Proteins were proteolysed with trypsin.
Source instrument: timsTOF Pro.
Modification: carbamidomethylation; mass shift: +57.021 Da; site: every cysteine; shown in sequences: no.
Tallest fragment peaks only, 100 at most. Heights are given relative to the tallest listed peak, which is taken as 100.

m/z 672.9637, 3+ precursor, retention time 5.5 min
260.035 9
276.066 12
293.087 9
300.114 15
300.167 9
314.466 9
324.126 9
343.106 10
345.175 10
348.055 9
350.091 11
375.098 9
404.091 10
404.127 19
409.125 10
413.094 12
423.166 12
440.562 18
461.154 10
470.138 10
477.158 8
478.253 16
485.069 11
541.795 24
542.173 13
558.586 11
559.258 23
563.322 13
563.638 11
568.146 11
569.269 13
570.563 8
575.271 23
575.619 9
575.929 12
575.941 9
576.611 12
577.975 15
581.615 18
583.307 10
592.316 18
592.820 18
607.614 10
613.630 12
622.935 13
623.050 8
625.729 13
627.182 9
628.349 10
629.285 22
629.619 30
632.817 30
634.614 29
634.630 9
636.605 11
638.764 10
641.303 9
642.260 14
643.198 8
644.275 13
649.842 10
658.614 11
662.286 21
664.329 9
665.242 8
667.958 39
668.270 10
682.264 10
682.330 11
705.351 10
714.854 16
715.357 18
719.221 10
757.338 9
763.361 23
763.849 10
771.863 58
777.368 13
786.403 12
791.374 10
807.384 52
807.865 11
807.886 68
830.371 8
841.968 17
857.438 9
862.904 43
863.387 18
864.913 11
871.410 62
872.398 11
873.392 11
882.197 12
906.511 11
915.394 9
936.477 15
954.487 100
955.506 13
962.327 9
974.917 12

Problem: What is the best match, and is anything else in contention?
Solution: DCQADEDTKPASHSLSQK (near certain)

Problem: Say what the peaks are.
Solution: 954.49 y9, 807.89 y15++ isotope, 871.41 y16++, 771.86 y14++, 807.38 y15++, 862.90 y16-NH3++, 541.80 y10++, 763.36 y14-NH3++, 592.32 y11++, 592.82 y11++ isotope, 936.48 y9-H2O, 276.07 b2, 786.40 y7, 719.22 b6, 345.18 y3-NH3, 583.31 y11-H2O++, 705.35 y13-H2O++, 857.44 y8